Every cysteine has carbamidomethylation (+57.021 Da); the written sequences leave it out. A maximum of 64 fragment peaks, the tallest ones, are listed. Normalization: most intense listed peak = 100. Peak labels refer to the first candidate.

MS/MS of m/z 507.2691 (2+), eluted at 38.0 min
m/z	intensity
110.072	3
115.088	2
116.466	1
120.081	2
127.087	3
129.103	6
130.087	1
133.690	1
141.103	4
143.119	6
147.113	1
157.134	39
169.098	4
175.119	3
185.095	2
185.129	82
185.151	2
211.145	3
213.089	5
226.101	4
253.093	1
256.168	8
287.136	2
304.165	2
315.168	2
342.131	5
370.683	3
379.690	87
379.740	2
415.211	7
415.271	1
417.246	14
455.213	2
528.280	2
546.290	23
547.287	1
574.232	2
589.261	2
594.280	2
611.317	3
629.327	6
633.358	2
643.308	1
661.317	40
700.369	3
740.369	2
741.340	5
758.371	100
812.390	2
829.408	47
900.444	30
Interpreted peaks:
* 141.103 = internal AP-28
* 157.134 = a2
* 169.098 = internal AP
* 185.129 = b2
* 213.089 = internal PD
* 256.168 = b3
* 287.136 = y2-17
* 304.165 = y2
* 342.131 = internal PDE
* 370.683 = y6-18^2
* 379.690 = y6^2
* 415.211 = y7^2
* 417.246 = y3
* 455.213 = internal PDEL
* 528.280 = y4-18
* 546.290 = y4
* 611.317 = internal PDELR
* 643.308 = y5-18
* 661.317 = y5
* 740.369 = y6-18
* 741.340 = y6-17
* 758.371 = y6
* 812.390 = y7-17
* 829.408 = y7
* 900.444 = y8
Best candidate: LAAPDELRE, 0.99
Precursor error: +4.7 ppm
Matched intensity: 89%
Protein match: Alpha-1,4 glucan phosphorylase (PYGM, A0A6J0UG01)
Location: 835-843
Measured neutral mass: 1012.524 Da

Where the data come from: The study's record names Anolis carolinensis and Pogona vitticeps. Conditions of this sample: material: back skin. Protease for the digest: trypsin. Fragmentation by HCD; spectra measured on Orbitrap Exploris 480.